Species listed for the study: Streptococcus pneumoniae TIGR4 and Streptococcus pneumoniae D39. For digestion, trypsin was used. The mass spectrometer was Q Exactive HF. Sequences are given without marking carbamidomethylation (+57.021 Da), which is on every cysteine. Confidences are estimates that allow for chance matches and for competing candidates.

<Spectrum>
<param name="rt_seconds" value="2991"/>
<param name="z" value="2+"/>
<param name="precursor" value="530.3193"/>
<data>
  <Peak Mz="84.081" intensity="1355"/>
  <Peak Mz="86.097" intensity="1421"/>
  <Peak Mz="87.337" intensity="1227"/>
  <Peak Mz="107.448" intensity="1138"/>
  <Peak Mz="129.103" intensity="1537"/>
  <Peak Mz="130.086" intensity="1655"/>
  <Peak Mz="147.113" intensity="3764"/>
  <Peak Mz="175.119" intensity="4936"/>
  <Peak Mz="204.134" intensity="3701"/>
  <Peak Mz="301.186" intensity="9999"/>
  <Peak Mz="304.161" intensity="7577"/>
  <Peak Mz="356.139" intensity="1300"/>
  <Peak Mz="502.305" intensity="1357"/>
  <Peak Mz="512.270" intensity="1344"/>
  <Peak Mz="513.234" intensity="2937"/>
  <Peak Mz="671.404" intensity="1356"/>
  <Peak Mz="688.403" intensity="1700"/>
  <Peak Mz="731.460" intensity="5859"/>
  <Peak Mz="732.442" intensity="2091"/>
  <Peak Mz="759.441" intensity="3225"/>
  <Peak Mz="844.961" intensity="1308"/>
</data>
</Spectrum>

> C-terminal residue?
K = lysine.

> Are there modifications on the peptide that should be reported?
No, none to report.

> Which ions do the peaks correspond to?
y1 +K	147.113
y2 +G	204.134
y3 +P	301.186
b4	502.305
b6 +VS	688.403
b7 +A	759.441
y1-NH3	130.086
K-NH3 immonium	84.081

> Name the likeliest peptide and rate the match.
RFVVVSAPGK (confidence 0.99)

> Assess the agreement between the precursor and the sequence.
Expected m/z 530.3191; deviation +0.4 ppm.